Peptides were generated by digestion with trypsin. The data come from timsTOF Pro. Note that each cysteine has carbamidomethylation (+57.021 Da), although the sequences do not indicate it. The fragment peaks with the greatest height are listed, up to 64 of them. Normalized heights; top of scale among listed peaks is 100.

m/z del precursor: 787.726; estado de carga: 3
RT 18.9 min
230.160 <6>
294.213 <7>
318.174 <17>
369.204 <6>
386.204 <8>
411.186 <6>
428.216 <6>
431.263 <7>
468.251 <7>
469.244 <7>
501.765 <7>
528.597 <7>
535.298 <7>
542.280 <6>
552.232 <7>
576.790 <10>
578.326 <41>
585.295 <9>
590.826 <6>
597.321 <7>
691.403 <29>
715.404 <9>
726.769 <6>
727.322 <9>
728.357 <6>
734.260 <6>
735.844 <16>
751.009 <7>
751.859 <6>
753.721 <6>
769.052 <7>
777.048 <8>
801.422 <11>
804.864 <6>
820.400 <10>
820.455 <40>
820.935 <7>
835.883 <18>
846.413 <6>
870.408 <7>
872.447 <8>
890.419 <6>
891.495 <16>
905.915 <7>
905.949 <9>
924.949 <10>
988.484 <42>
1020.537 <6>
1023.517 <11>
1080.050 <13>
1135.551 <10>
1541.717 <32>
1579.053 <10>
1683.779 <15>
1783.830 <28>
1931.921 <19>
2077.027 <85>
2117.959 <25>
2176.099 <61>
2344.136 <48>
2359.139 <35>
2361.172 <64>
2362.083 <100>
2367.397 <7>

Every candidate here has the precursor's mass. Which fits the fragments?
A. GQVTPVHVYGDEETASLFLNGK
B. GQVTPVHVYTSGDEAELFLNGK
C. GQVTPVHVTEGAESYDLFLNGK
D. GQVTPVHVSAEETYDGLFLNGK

B - GQVTPVHVYTSGDEAELFLNGK. The b and y ions that match come to 11 for A, 18 for B, 11 for C and 11 for D.

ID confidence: 99%
Fragment matches: y3 318.174; b4 386.204; y4 431.263; y9-H2O++ 501.765; b11-NH3++ 576.790; y5 578.326; b11++ 585.295; y6 691.403; b14-NH3++ 727.322; b14++ 735.844; b8-NH3 801.422; y7 820.455; b16++ 835.883; y16++ 890.419; y8 891.495; y18++ 988.484; y9 1020.537; y20-NH3++ 1080.050; y10 1135.551; b15 1541.717; b17 1783.830; y19 2077.027; y20 2176.099; prec 2361.172